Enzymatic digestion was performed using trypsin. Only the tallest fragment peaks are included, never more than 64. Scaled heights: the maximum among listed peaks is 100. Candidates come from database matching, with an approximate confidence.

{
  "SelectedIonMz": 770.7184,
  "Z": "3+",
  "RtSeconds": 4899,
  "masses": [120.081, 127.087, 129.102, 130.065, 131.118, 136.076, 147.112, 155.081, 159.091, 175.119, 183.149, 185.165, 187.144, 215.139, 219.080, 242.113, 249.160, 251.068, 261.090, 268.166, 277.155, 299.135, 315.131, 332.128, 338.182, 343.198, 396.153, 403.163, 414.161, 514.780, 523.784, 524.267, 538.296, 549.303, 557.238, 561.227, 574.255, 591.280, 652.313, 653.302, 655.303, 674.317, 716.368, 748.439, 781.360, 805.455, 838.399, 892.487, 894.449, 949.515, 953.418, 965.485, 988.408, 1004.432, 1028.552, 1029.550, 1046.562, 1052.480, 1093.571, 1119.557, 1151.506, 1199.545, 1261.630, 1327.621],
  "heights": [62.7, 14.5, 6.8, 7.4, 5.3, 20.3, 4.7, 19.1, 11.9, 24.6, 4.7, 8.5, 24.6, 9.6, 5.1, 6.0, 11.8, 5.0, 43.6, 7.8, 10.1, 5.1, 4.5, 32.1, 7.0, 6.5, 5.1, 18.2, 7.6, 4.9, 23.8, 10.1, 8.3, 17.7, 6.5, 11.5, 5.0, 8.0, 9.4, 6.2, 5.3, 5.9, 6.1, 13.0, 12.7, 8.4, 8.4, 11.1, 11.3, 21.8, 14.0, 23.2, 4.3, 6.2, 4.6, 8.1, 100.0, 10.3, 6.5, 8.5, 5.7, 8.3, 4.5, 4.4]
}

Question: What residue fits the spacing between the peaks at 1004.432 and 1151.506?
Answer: The observed gap, 147.074, agrees with the residue mass of phenylalanine (F), 147.068.

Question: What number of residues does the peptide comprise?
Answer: 21 residues long.

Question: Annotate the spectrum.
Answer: 175.119 = y1 +R, 538.296 = y4 +SYL, 748.439 = y6 +PL, 805.455 = y7 +G, 892.487 = y8 +S, 949.515 = y9 +G, 1046.562 = y10 +P, 523.784 = y10 2+, 277.155 = b2 +IY, 591.280 = b5 +AEN, 1004.432 = b9, 1151.506 = b10 +F, 1028.552 = y10-H2O, 514.780 = y10-H2O 2+, 574.255 = b5-NH3, 249.160 = a2, 127.087 = internal PG-CO, 155.081 = internal PG, 242.113 = internal PGS, 268.166 = internal LPG, 299.135 = internal PGSG, 315.131 = internal AEN, 414.161 = internal NPDS, 561.227 = internal PDSNF, 674.317 = internal PDSNFL, 120.081 = Imm-F, 136.076 = Imm-Y

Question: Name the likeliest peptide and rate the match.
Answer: IYAENPDSNFLPGSGPLSYLR, 99%

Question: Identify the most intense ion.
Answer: m/z 1046.562 is y10: the last 10 residues (PGSGPLSYLR), charge 1+.